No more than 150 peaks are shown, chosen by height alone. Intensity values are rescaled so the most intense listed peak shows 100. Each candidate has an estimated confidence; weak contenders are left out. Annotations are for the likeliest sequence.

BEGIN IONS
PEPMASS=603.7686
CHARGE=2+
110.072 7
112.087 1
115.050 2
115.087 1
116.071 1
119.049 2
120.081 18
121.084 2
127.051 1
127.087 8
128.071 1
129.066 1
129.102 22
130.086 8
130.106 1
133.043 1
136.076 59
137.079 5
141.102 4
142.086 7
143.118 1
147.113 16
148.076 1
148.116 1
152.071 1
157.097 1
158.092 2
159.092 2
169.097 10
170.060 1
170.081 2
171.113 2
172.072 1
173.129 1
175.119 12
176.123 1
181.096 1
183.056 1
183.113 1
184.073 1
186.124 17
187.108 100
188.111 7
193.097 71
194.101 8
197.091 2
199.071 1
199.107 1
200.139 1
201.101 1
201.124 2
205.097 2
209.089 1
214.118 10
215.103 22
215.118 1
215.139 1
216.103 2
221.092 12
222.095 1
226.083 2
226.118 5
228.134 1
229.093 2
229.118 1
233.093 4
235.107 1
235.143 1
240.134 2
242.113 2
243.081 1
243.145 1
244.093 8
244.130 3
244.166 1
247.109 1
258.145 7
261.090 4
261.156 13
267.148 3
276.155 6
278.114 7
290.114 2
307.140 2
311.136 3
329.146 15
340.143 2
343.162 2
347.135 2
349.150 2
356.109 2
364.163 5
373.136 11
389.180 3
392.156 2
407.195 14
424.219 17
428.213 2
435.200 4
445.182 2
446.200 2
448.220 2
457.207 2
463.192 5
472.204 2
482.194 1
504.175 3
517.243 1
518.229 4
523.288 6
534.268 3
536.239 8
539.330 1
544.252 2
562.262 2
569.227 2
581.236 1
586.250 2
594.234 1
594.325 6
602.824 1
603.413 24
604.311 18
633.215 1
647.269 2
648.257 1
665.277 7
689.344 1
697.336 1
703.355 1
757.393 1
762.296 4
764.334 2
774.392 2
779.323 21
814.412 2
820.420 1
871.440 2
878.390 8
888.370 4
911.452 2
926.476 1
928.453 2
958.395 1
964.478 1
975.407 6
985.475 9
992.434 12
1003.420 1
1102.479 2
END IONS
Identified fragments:
| m/z | ion |
|---|---|
| 147.113 | y1 +K |
| 276.155 | y2 +E |
| 407.195 | y3 +M |
| 536.239 | y4 +E |
| 665.277 | y5 +E |
| 779.323 | y6 +N |
| 878.390 | y7 +V |
| 992.434 | y8 +N |
| 215.103 | b2 +DV |
| 329.146 | b3 +N |
| 428.213 | b4 +V |
| 129.102 | y1-H2O |
| 130.086 | y1-NH3 |
| 258.145 | y2-H2O |
| 389.180 | y3-H2O |
| 518.229 | y4-H2O |
| 647.269 | y5-H2O |
| 648.257 | y5-NH3 |
| 762.296 | y6-NH3 |
| 975.407 | y8-NH3 |
| 197.091 | b2-H2O |
| 311.136 | b3-H2O |
| 187.108 | a2 |
| 343.162 | int VNE |
| 373.136 | int NEE |
| 457.207 | int NVNE |
| 472.204 | int VNEE |
| 504.175 | int NEEM |
| 130.106 | y1-H2O isotope |
| 148.116 | y1 isotope |
| 188.111 | a2 isotope |
ID: DVNVNEEMEK, 99%
Mods: none; Observed mass: 1205.523 Da; Order not shown by the fragments: D1-V2

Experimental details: Species in the dataset: Spodoptera frugiperda and Trichoplusia ni. Recorded for this sample: strain: Sf21; material: cells; extract: tryptic peptides, high pH reversed-phase prefractionated; method: MaxQuant Andromeda peak list, HCD FTMS. Digestion: trypsin. The software merged each recognised isotope cluster into one peak at charge 1.